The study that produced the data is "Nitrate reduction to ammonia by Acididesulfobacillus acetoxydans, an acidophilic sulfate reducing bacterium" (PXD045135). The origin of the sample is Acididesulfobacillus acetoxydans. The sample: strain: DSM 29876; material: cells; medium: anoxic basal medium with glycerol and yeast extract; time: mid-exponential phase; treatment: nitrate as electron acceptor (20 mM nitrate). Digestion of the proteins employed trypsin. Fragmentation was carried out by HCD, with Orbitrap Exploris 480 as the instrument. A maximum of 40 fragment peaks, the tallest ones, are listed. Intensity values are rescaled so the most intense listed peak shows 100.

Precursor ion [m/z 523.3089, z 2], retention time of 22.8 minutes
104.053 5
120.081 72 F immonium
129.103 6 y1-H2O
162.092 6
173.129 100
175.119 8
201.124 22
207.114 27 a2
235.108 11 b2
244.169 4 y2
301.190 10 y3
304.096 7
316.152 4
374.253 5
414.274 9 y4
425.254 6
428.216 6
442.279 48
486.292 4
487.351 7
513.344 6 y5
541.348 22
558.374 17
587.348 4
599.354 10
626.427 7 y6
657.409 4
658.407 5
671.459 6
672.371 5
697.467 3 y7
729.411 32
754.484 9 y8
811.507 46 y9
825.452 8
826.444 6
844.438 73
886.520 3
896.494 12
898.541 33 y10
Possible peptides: {"FSGGALVLGPK": "99%"}
Mods: none | Elemental formula: C49H80N12O13 | Precursor mass error: +6.2 ppm | Bonds covered: 9 of 10 | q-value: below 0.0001 | Protein: Carbon-nitrogen hydrolase domain protein (DEACI_0680, A0A8S0WW44) | Neutral mass: 1044.603 Da | Order taken from the database: P10-K11
Further peaks fit a co-eluting peptide: SLRLEPEALALAKR [z=3] - y1 175.119, b2 201.124, y3 374.253, y5 558.374, b5 599.354, y6 671.459, b7 825.452, b8 896.494